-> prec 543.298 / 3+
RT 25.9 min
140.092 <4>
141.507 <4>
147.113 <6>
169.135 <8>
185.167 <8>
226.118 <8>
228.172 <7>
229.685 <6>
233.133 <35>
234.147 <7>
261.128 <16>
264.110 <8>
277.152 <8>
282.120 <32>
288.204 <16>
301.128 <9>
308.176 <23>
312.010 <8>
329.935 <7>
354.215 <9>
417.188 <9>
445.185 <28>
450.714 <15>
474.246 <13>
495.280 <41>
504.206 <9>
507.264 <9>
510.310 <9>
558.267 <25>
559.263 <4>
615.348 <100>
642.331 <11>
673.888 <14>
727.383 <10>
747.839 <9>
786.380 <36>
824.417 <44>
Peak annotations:
m/z 147.113: y1
m/z 226.118: int. PQ
m/z 228.172: int. VK
m/z 234.147: y2
m/z 264.110: b3-H2O
m/z 282.120: b3
m/z 308.176: y6²⁺
m/z 354.215: int. KPQ
m/z 417.188: a4
m/z 445.185: b4
m/z 495.280: y13³⁺
m/z 558.267: b5
m/z 615.348: y6
m/z 673.888: y12²⁺
m/z 786.380: b7
Rank 1: SGHYIVEVKPQGVSK
Match probability: 99%
Close rivals: none
Modifications: none
Molecular formula: C73H118N20O22
Monoisotopic mass: 1626.8730 Da
Matched intensity: 58%
Protein match: Probable alpha,alpha-trehalose-phosphate synthase [UDP-forming] 7 (TPS7, Q9LMI0)
Protein positions: 738-752
Taxon: Arabidopsis thaliana

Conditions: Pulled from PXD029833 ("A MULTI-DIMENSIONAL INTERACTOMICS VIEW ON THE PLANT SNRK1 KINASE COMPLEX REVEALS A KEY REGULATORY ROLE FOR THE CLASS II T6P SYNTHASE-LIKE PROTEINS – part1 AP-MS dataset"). Sample organism: Arabidopsis thaliana. Digested with trypsin.